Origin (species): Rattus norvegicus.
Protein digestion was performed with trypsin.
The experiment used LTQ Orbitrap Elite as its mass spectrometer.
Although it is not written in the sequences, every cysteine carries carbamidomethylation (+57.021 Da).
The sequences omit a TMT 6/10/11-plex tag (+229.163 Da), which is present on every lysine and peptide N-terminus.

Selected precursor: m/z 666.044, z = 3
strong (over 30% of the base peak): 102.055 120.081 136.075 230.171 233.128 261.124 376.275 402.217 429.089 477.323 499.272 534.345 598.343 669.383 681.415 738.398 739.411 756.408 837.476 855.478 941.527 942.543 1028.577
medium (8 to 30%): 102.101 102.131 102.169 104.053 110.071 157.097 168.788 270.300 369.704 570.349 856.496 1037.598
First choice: GDPVASVLSPYFGTK
Certainty: 99%
Competing matches: -
Modifications: only the fixed ones; Chemical formula: C87[13C]8H148N18[15N]2O26; Calculated mass: 1995.1083 Da; Explained intensity: 77%; Bond coverage: 12 of 14; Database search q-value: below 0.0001; Neutral mass: 1995.110 Da; Residues the ladder does not order: G1-D2, P10-Y11
Matched peaks: y1 at 376.275, y2 at 477.323, y3 at 534.345, y4 at 681.415, y6 at 941.527, y7 at 1028.577, b2 at 402.217, b3 at 499.272, b4 at 598.343, b5 at 669.383, b6 at 756.408, b7 at 855.478, b6-H2O at 738.398, b7-H2O at 837.476, b9-H2O at 1037.598, a4 at 570.349, internal-PY-CO at 233.128, internal-PY at 261.124, imm F at 120.081, imm Y at 136.075, cleaved tag at 230.171